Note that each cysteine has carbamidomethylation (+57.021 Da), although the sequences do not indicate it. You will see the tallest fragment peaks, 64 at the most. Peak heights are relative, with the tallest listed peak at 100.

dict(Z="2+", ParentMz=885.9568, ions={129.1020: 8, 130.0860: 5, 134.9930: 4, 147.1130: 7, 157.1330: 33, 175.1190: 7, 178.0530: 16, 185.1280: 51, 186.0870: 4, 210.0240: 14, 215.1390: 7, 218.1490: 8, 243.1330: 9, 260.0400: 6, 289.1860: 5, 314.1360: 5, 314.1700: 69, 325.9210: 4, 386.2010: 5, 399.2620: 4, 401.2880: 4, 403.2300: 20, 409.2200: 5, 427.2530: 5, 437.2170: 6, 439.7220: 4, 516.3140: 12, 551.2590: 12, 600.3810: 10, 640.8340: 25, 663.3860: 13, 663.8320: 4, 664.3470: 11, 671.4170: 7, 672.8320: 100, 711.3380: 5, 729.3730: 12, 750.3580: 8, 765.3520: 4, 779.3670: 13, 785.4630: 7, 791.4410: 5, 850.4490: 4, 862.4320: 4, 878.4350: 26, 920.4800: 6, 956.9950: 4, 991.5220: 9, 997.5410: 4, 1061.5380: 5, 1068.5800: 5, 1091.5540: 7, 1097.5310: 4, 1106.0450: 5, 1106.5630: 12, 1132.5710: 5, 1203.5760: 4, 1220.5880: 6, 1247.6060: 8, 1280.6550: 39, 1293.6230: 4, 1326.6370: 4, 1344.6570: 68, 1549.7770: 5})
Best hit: AIELPN(+0.98)AM(+15.99)ENAGAALIR
Estimated confidence: secure, 99%
Close rivals: n/a
Calculated mass: 1769.8982 Da
Precursor mass error: +0.5 ppm
Matched intensity: 63%
Backbone bonds with an ion: 12 of 16
Annotation:
157.1330 → a2
175.1190 → y1
185.1280 → b2
186.0870 → internal-NA
215.1390 → internal-IE-CO
243.1330 → internal-IE
314.1700 → b3
399.2620 → a4
401.2880 → y3
427.2530 → b4
600.3810 → y6
640.8340 → y13-CH4SO++
663.8320 → y13-H2O++
671.4170 → y7
672.8320 → y13++
729.3730 → y14++
785.4630 → y8
850.4490 → y16++
997.5410 → y10-CH4SO
1061.5380 → y10
1068.5800 → y11-CH4SO
1132.5710 → y11
1247.6060 → y12
1280.6550 → y13-CH4SO
1326.6370 → y13-H2O
1344.6570 → y13

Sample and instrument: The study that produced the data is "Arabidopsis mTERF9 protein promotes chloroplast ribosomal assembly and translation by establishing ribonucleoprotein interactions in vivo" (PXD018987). The biological source of the sample is Arabidopsis thaliana. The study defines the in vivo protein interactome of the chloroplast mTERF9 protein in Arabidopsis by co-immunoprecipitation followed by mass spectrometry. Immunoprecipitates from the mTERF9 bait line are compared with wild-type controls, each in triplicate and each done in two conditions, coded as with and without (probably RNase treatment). The peptides result from digestion with trypsin. Instrument used: Q Exactive.